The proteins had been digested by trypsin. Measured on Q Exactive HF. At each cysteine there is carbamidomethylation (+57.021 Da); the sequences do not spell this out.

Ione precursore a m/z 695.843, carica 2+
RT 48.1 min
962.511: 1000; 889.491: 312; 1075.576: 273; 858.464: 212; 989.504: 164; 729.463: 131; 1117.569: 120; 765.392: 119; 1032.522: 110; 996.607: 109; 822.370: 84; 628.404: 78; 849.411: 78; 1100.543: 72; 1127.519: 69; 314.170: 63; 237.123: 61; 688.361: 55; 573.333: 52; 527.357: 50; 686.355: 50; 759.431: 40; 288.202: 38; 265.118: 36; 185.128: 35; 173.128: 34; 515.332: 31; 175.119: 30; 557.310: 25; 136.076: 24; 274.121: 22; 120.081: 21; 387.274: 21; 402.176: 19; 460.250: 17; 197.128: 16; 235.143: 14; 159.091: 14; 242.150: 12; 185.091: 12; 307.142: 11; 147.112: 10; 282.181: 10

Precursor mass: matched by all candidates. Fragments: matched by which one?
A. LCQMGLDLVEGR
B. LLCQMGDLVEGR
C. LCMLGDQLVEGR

Select A (LCQMGLDLVEGR).

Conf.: secure
Assignments: 175.12 y1; 274.12 b2; 402.18 b3; 460.25 y4; 573.33 y5; 688.36 y6; 858.46 y8; 989.50 y9; 1100.54 y10-NH3; 1117.57 y10